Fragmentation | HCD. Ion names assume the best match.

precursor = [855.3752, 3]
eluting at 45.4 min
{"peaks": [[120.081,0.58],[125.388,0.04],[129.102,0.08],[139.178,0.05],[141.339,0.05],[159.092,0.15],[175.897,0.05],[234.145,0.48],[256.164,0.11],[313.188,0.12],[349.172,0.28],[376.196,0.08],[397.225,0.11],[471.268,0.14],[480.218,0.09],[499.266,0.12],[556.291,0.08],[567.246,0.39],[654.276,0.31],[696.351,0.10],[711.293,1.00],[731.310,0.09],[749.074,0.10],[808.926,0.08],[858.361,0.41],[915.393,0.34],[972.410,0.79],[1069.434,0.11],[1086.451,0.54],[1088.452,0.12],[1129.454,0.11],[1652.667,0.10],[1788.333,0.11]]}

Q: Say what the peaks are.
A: 234.145 -> y2 +SK, 349.172 -> y3 +D, 480.218 -> y4 +M, 567.246 -> y5 +S, 654.276 -> y6 +S, 711.293 -> y7 +G, 858.361 -> y8 +F, 915.393 -> y9 +G, 972.410 -> y10 +G, 1086.451 -> y11 +N, 256.164 -> b3 +AAI, 313.188 -> b4 +G, 499.266 -> b5 +W, 556.291 -> b6 +G, 129.102 -> y1-H2O, 1069.434 -> y11-NH3, 696.351 -> b8-H2O, 471.268 -> a5, 120.081 -> imm F, 159.092 -> imm W

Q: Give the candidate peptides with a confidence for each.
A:
- AAIGWGSASNAGSGSGFNGGFGSSMDSK 0.99